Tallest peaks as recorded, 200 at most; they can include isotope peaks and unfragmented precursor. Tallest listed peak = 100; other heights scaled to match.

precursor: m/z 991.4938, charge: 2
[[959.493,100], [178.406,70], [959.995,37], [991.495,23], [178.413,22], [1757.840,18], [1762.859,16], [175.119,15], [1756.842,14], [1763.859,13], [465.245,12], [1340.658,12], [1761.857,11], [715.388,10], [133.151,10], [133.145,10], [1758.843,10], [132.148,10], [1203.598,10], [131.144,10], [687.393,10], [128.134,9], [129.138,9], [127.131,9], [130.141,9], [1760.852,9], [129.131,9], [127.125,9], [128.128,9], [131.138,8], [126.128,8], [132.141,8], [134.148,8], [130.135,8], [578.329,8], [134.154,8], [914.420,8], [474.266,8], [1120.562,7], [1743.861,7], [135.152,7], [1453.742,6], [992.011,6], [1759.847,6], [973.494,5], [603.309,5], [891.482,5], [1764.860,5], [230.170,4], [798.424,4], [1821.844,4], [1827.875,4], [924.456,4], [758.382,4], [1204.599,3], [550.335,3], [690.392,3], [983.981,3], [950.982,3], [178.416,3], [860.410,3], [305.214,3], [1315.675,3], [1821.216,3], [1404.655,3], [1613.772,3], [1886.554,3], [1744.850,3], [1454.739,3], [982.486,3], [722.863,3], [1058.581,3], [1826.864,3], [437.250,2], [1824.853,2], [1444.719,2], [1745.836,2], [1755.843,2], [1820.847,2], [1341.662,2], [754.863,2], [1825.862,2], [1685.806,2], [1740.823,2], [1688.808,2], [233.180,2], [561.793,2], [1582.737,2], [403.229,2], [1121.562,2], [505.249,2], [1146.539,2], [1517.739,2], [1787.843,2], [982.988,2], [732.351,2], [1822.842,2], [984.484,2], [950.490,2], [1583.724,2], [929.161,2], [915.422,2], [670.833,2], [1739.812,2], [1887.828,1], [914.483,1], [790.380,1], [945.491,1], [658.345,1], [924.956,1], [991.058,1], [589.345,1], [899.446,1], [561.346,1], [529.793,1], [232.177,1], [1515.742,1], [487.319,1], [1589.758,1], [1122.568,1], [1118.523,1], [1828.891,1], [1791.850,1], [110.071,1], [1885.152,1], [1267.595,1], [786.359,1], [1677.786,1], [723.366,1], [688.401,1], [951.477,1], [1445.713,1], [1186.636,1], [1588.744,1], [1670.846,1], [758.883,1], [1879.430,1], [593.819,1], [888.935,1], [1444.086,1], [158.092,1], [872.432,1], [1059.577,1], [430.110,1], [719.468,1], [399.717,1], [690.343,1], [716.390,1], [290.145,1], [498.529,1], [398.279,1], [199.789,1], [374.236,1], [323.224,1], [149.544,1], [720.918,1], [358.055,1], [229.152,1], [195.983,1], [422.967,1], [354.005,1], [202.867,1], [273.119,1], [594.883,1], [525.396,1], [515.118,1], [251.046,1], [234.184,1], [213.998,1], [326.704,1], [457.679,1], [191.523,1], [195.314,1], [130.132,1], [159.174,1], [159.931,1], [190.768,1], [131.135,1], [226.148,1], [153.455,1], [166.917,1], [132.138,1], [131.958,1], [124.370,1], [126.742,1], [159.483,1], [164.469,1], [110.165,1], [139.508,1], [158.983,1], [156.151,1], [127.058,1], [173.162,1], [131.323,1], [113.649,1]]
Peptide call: (+304.21)-C(+57.02)LHM(+15.99)FLQEEAIDR, 99%
Modifications: a TMTpro tag on the N-terminus, carbamidomethylation on C1 and oxidation on M4
Explained intensity: 58%
Backbone bonds with an ion: 12 of 12
Protein match: Sorting nexin-12 (SNX12, Q9UMY4)
Position in protein: 141-153
Protein's organism: Homo sapiens
Observed mass: 1980.973 Da
Peaks accounted for: 959.493 prec-CH4SO^2+ | 959.995 prec-CH4SO^2+ M+1 | 991.495 prec^2+ | 175.119 y1 | 465.245 b1 | 1340.658 y11-CH4SO | 715.388 b3 | 133.151 reporter | 133.145 reporter | 132.148 reporter | 1203.598 y10-CH4SO | 131.144 reporter | 687.393 a3 | 128.134 reporter | 129.138 reporter | 127.131 reporter | 130.141 reporter | 129.131 reporter | 127.125 reporter | 128.128 reporter | 131.138 reporter | 126.128 reporter | 132.141 reporter | 134.148 reporter | 130.135 reporter | 578.329 b2 | 134.154 reporter | 474.266 y4 | 1120.562 y9 | 1743.861 b12-CH4SO | 135.152 reporter | 1453.742 y12-CH4SO | 973.494 y8 | 603.309 y5 | 798.424 b4-CH4SO | 1204.599 y10-CH4SO M+1 | 550.335 a2 | 860.410 y7 | 305.214 whole tag | 1315.675 b8-CH4SO | 1404.655 y11 | 1744.850 b12-CH4SO M+1 | 1454.739 y12-CH4SO M+1 | 982.486 prec-H2O^2+ | 1058.581 b6-CH4SO | 437.250 a1 | 1444.719 b9-CH4SO | 1341.662 y11-CH4SO M+1 | 754.863 b9^2+ | 561.793 b6^2+ | 403.229 y3 | 1121.562 y9 M+1 | 1517.739 y12 | 982.988 prec-H2O^2+ M+1 | 732.351 y6 | 790.380 b10^2+ | 945.491 b5-CH4SO | 1122.568 y9 M+2 | 110.071 imm. H | 1267.595 y10 | 688.401 a3 M+1 | 1445.713 b9-CH4SO M+1 | 1186.636 b7-CH4SO | 158.092 y1-NH3 | 1059.577 b6-CH4SO M+1 | 690.343 b8^2+ | 716.390 b3 M+1 | 290.145 y2 | 273.119 y2-NH3 | 130.132 reporter | 131.135 reporter | 132.138 reporter

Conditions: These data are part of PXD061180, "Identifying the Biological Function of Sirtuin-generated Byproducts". The origin of the sample is Homo sapiens. Recorded for this sample: strain: HCT116; material: cell lysate; extract: soluble fraction after 48-58 °C heat gradient; multiplexed treatments: water control, O-acetyl-ADP-ribose, ADP-ribose, nicotinamide, NAD, AMP (1 mM each). Protein digestion was performed with trypsin. Measured on Orbitrap Fusion Lumos (HCD).